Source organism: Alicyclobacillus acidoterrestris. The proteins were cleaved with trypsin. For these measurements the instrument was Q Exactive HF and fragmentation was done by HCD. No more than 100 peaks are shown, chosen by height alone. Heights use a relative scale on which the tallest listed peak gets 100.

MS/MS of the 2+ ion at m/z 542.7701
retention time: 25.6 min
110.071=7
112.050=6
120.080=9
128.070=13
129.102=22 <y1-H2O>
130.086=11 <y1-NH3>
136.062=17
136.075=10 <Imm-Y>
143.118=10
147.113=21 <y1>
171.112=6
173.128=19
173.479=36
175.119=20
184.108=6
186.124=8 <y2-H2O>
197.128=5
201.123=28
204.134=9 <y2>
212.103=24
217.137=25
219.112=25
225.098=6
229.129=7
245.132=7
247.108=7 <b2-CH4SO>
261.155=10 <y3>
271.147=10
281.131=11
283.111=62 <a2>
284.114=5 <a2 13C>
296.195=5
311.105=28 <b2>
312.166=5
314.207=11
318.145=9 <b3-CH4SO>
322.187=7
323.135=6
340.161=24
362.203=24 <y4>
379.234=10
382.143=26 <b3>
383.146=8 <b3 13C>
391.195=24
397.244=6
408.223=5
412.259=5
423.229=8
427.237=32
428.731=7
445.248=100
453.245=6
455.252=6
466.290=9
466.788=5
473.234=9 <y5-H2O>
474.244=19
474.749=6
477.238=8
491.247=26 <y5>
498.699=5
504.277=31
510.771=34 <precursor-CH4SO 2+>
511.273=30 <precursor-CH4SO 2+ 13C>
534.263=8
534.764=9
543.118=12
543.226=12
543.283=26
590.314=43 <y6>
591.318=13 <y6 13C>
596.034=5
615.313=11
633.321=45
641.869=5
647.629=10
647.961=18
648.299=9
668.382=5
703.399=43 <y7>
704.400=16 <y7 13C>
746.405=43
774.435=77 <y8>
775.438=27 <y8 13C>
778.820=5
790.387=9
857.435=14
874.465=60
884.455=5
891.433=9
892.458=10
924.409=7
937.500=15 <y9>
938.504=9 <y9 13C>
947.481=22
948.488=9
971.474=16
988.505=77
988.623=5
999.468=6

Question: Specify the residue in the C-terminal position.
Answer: It is lysine (K).

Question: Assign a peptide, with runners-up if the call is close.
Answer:
#1 M(+15.99)YAIVETGGK (confident, 99%)

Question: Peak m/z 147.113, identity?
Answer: m/z 147.113: y1, the last residue (K), charge 1+.

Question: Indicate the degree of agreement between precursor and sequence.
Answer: The m/z should be 542.7708 in theory, so the error is -1.3 ppm.